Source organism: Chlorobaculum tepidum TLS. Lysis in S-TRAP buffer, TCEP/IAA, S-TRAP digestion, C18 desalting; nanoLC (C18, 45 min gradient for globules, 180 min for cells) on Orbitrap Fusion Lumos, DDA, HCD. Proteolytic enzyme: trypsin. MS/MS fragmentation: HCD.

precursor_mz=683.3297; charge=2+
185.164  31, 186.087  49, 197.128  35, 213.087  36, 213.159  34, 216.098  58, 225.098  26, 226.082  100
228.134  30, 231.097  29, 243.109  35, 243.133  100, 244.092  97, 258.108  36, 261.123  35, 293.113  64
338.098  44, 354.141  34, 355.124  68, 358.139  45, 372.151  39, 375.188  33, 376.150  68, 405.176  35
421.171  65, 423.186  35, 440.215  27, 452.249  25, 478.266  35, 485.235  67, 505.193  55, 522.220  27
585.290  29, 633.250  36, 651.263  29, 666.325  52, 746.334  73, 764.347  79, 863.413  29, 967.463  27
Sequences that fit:
  ETYEQLVQNEL, confident
Mods: none
Theoretical neutral mass: 1364.6460 Da
Precursor error: -0.8 ppm
Cleavages seen: 5 of 10
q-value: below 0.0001
Taxon: Chlorobaculum tepidum
Neutral mass: 1364.645 Da
Residues the ladder does not order: E1-T2, Y3-Q5, N9-L11
Interpreted peaks:
y3	375.188
b2	231.097
b5	651.263
b6	764.347
b7	863.413
y2-H2O	243.133
y4-H2O	485.235
y5-NH3	585.290
b2-H2O	213.087
b3-H2O	376.150
b4-H2O	505.193
b5-H2O	633.250
b6-H2O	746.334
int QNE-H2O	354.141
int QNE	372.151
int YEQ	421.171
int TYEQ	522.220